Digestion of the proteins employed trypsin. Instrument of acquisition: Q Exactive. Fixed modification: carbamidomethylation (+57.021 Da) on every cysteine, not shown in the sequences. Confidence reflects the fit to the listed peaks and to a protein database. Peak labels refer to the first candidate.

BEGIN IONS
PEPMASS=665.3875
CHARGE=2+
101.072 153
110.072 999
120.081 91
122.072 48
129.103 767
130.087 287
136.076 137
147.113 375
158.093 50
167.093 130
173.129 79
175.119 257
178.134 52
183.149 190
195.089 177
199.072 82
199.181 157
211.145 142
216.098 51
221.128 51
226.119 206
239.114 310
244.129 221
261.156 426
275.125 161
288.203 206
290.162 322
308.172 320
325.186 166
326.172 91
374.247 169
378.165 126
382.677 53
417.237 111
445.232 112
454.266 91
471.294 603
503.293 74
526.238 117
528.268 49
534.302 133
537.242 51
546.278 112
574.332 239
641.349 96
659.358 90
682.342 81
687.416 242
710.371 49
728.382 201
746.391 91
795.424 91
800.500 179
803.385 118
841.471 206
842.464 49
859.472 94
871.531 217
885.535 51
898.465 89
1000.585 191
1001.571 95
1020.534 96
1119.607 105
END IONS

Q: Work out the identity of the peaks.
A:
147.11	y1 +K
261.16	y2 +N
471.29	y4 +PL
885.54	y8
308.17	b3 +GIH
445.23	b4 +H
546.28	b5 +T
659.36	b6 +I
746.39	b7 +S
859.47	b8 +I
129.10	y1-H2O
130.09	y1-NH3
244.13	y2-NH3
454.27	y4-NH3
503.29	y9-NH3²⁺
290.16	b3-H2O
528.27	b5-H2O
641.35	b6-H2O
728.38	b7-H2O
841.47	b8-H2O
417.24	a4
183.15	internal IP-CO
211.15	internal IP
239.11	internal HT
275.13	internal HH
325.19	internal PLN
110.07	imm(H)

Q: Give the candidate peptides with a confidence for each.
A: GIHHTISIPLNK
Posterior probability: 0.99

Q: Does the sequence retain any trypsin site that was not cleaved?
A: None were missed.

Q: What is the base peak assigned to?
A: For m/z 110.072, the assignment is imm(H): the immonium ion of histidine.